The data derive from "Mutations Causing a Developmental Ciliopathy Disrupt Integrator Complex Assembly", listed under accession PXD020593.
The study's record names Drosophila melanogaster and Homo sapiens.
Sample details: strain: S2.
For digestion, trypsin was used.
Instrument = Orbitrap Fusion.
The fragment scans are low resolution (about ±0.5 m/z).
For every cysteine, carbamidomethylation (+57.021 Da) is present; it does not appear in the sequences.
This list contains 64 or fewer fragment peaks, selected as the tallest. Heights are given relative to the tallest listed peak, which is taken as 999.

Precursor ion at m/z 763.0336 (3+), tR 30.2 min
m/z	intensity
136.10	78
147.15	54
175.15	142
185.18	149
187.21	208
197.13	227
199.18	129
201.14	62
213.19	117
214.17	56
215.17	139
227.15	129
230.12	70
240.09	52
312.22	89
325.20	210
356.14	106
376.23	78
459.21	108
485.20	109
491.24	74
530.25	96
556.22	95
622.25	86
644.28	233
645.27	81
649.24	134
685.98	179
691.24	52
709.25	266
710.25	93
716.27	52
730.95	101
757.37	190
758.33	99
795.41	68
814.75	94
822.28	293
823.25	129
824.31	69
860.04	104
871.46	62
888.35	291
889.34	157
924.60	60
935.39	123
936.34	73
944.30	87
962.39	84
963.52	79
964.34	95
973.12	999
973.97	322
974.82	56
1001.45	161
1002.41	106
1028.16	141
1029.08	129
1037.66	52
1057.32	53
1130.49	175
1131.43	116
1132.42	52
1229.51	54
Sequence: LTQPEEEACVEIMLNAFHR
Estimated confidence: 99%
Chemical formula: C98H155N27O32S2 | Calculated mass: 2286.0773 Da | Precursor error: +0.7 ppm | Matched intensity: 56% | Backbone bonds with an ion: 16 of 18 | Protein match: Integrator complex subunit 5 (omd, Q9VFS6) | Position in protein: 171-189 | Organism: Drosophila melanogaster | Stretches of unproven order: L1-T2, A8-C9
Matched peaks:
mz,ion
175.15,y1
312.22,y2
459.21,y3
230.12,y3^2
530.25,y4
644.28,y5
757.37,y6
888.35,y7
1001.45,y8
1130.49,y9
1229.51,y10
730.95,y12^2
795.41,y13^2
860.04,y14^2
924.60,y15^2
973.12,y16^2
649.24,y16^3
215.17,b2
822.28,b14^2
871.46,y7-NH3
1028.16,y17-H2O^2
197.13,b2-H2O
325.20,b3-H2O
691.24,b12-H2O^2
645.27,y5 13C
758.33,y6 13C
889.34,y7 13C
1002.41,y8 13C
1131.43,y9 13C